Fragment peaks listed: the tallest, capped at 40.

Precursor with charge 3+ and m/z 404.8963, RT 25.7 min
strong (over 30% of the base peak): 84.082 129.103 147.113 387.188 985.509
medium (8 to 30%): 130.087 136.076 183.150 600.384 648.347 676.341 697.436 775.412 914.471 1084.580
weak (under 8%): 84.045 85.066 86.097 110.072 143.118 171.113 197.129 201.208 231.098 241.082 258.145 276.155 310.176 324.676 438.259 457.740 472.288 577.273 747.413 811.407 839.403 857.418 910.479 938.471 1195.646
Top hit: KVAGERYVYK
Certainty: firm
Modifications: none
Formula: C56H89N15O15
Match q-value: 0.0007
Measured neutral mass: 1211.667 Da
Residues whose order the peaks leave open: G4-V8
Annotated peaks:
- 147.113: y1+
- 310.176: y2+
- 914.471: y7+
- 457.740: y7++
- 985.509: y8+
- 1084.580: y9+
- 129.103: y1-H2O+
- 130.087: y1-NH3+
- 84.045: imm E-H2O
- 84.082: imm K-NH3
- 136.076: imm Y

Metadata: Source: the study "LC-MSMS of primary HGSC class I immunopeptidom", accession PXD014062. The sample is from Homo sapiens. Recorded for this sample: material: ovarian tumor tissue; clinical group: high-grade serous ovarian carcinoma; extract: MHC class I immunoprecipitated peptides (W6/32). A protease was not used on the sample before the peptides were measured. The peptides were measured on Q Exactive HF.